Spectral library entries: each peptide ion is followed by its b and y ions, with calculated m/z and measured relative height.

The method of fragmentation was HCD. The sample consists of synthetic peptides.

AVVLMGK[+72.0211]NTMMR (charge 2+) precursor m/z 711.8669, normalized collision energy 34
(171.113,49) "b2"
(175.119,24) "y1"
(270.181,57) "b3"
(306.159,6) "y2"
(383.265,12) "b4"
(437.200,5) "y3"
(520.738,2) "y8++"
(538.248,6) "y4"
(559.291,4) "b10++"
(652.291,18) "y5"
(852.407,11) "y6"
(909.428,100) "y7"
(1040.469,91) "y8"
(1153.553,53) "y9"
(1252.621,18) "y10"

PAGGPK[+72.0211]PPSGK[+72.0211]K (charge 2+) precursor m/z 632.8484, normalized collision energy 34
(147.113,3) "y1"
(169.097,11) "b2"
(226.119,9) "b3"
(283.140,9) "b4"
(343.198,1) "y6++"
(347.229,2) "y2"
(380.193,2) "b5"
(404.250,3) "y3"
(443.256,1) "y7++"
(491.282,3) "y4"
(491.782,9) "y8++"
(520.293,2) "y9++"
(548.803,2) "y10++"
(580.309,15) "b6"
(584.322,1) "y11++"
(588.335,10) "y5"
(677.362,2) "b7"
(685.388,100) "y6"
(774.414,1) "b8"
(861.446,1) "b9"
(885.504,3) "y7"
(918.468,1) "b10"
(982.557,10) "y8"
(1039.578,7) "y9"
(1096.600,22) "y10"
(1118.584,2) "b11"
(1167.637,13) "y11"

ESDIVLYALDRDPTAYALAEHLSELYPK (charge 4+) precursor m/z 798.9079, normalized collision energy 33
(147.113,17) "y1"
(217.082,7) "b2"
(244.166,100) "y2"
(332.109,22) "b3"
(407.229,14) "y3"
(445.193,7) "b4"
(493.769,13) "y8++"
(520.313,5) "y4"
(544.261,4) "b5"
(593.809,6) "y10++"
(650.351,4) "y11++"
(685.869,6) "y12++"
(736.388,12) "y6"
(791.741,7) "y21+++"
(846.095,14) "y22+++"
(849.472,10) "y7"
(853.443,6) "y15++"
(883.790,15) "y23+++"
(916.813,10) "y24+++"
(986.531,18) "y8"
(1115.573,20) "y9"
(1186.610,20) "y10"
(1299.694,9) "y11"

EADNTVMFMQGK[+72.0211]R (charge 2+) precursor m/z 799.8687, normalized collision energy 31
(175.119,59) "y1"
(201.087,17) "b2"
(316.114,23) "b3"
(375.235,12) "y2"
(419.716,4) "y6++"
(430.157,8) "b4"
(432.257,23) "y3"
(531.205,10) "b5"
(560.315,21) "y4"
(630.273,8) "b6"
(642.315,5) "y10++"
(691.356,47) "y5"
(699.829,1) "y11++"
(761.313,18) "b7"
(838.424,61) "y6"
(969.464,100) "y7"
(1039.422,3) "b9"
(1068.533,72) "y8"
(1169.581,7) "y9"
(1283.624,5) "y10"
(1398.650,8) "y11"

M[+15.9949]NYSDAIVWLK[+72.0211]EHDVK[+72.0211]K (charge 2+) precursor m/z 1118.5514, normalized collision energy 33
(147.113,36) "y1"
(262.086,100) "b2"
(347.229,35) "y2"
(425.149,92) "b3"
(561.324,36) "y4"
(627.208,20) "b5"
(698.245,36) "b6"
(698.383,60) "y5"
(827.426,36) "y6"
(1027.542,55) "y7"
(1140.626,31) "y8"
(1326.705,58) "y9"
(1425.774,69) "y10"

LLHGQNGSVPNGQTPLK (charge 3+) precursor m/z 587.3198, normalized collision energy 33
(147.113,24) "y1"
(260.197,19) "y2"
(357.250,22) "y3"
(364.234,15) "b3"
(421.256,9) "b4"
(427.740,63) "y8++"
(458.297,9) "y4"
(549.314,6) "b5"
(643.377,29) "y6"
(720.379,10) "b7"
(757.420,31) "y7"
(807.411,32) "b8"
(807.423,32) "b16++"
(854.473,100) "y8"
(906.479,9) "b9"

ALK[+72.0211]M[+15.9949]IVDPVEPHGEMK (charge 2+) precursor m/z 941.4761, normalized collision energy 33
(147.113,9) "y1"
(185.128,4) "b2"
(278.153,8) "y2"
(385.245,55) "b3"
(407.196,3) "y3"
(464.217,17) "y4"
(532.280,29) "b4"
(601.276,10) "y5"
(645.364,9) "b5"
(698.329,89) "y6"
(744.432,5) "b6"
(827.372,11) "y7"
(926.440,5) "y8"
(1023.493,100) "y9"
(1138.520,35) "y10"
(1237.588,34) "y11"
(1350.672,19) "y12"
(1497.708,4) "y13"

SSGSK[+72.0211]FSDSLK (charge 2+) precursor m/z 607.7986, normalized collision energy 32
(147.113,84) "y1"
(175.071,51) "b2"
(232.093,17) "b3"
(260.197,24) "y2"
(319.125,29) "b4"
(347.229,32) "y3"
(448.740,29) "y7++"
(462.256,23) "y4"
(492.256,18) "y8++"
(519.241,15) "b5"
(520.767,4) "y9++"
(549.288,79) "y5"
(666.309,3) "b6"
(696.356,100) "y6"
(753.341,10) "b7"
(896.472,54) "y7"
(955.400,1) "b9"
(983.504,26) "y8"
(1040.526,67) "y9"
(1127.558,10) "y10"

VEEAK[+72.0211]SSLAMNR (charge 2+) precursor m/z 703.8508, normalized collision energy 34
(175.119,30) "y1"
(229.118,51) "b2"
(289.162,12) "y2"
(358.161,17) "b3"
(420.202,12) "y3"
(429.198,5) "b4"
(489.755,4) "y8++"
(491.239,22) "y4"
(494.253,4) "b9++"
(604.324,12) "y5"
(691.356,33) "y6"
(778.388,100) "y7"
(978.504,39) "y8"
(1049.541,40) "y9"
(1118.540,21) "b10"
(1178.583,32) "y10"
(1307.626,6) "y11"

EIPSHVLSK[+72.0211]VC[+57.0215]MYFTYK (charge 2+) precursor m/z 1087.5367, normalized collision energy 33
(147.113,52) "y1"
(243.134,48) "b2"
(310.176,89) "y2"
(411.224,100) "y3"
(558.292,57) "y4"
(564.278,37) "b5"
(663.346,44) "b6"
(721.356,59) "y5"
(776.430,25) "b7"
(852.396,19) "y6"
(1511.727,15) "y11"

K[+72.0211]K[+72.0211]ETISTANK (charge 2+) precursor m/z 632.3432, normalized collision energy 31
(147.113,69) "y1"
(261.156,68) "y2"
(332.193,27) "y3"
(372.711,4) "b5++"
(401.239,65) "b2"
(416.227,23) "b6++"
(433.241,17) "y4"
(520.273,43) "y5"
(530.282,20) "b3"
(559.290,3) "b9++"
(631.330,8) "b4"
(734.404,51) "y7"
(744.414,5) "b5"
(863.447,100) "y8"
(932.494,2) "b7"
(1003.531,2) "b8"
(1063.563,58) "y9"

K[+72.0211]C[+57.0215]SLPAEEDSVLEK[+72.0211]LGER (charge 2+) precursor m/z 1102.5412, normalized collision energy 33
(175.119,7) "y1"
(304.162,2) "y2"
(361.183,7) "y3"
(474.267,4) "y4"
(674.383,10) "y5"
(803.426,7) "y6"
(822.410,4) "y14++"
(916.510,12) "y7"
(1102.610,34) "y9"
(1217.637,10) "y10"
(1346.680,13) "y11"
(1475.722,9) "y12"
(1546.760,7) "y13"
(1643.812,100) "y14"
(1756.896,6) "y15"
(1843.928,10) "y16"
(1900.921,10) "b16"

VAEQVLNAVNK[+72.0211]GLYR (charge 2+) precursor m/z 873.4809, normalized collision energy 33
(171.113,15) "b2"
(175.119,28) "y1"
(300.155,15) "b3"
(338.182,8) "y2"
(428.214,35) "b4"
(508.288,16) "y4"
(527.282,14) "b5"
(708.404,9) "y5"
(822.447,32) "y6"
(921.515,33) "y7"
(992.552,38) "y8"
(1106.595,77) "y9"
(1219.679,100) "y10"
(1318.748,31) "y11"
(1446.806,8) "y12"